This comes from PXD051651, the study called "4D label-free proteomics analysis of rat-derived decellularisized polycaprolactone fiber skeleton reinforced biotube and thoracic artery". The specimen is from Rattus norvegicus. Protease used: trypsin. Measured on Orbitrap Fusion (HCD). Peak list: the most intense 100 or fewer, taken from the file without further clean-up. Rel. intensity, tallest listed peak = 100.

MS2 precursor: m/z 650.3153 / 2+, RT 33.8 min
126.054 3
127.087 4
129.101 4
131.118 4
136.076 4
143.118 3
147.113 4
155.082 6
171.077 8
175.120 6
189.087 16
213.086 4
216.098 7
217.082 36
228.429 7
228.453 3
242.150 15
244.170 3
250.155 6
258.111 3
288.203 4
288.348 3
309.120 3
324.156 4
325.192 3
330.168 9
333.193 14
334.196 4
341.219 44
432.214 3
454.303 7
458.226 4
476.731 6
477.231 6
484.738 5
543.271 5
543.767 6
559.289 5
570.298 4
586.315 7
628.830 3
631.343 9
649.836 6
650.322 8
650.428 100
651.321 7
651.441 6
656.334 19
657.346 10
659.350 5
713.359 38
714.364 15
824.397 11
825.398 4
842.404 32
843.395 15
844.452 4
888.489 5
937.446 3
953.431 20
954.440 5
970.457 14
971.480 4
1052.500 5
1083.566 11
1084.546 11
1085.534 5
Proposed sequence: SQ[Deamidated]LQEGPPEWK
Probability: 0.98
Could also be: none found
Modifications: deamidation on Q2
Explained intensity: 46%
Bonds covered: 8 of 10
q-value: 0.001
Precursor neutral mass: 1298.616 Da
Residues the ladder does not order: S1-Q2, P8-E9
Ion assignments:
713.359,y6
217.082,b2
842.404,y7
953.431,y8-17
656.334,y5
189.087,a2
242.150,LQ internal
714.364,y6 isotope
333.193,y2
970.457,y8
1083.566,y9
824.397,y7-18
330.168,b3
477.231,y8-18^2+ isotope
476.731,y8-18^2+
155.082,GP internal
954.440,y8-17 isotope
559.289,y4
324.156,PPE internal
825.398,y7-18 isotope
147.113,y1
334.196,y2 isotope
127.087,GP-28 internal
129.101,y1-18
458.226,b4
258.111,QE internal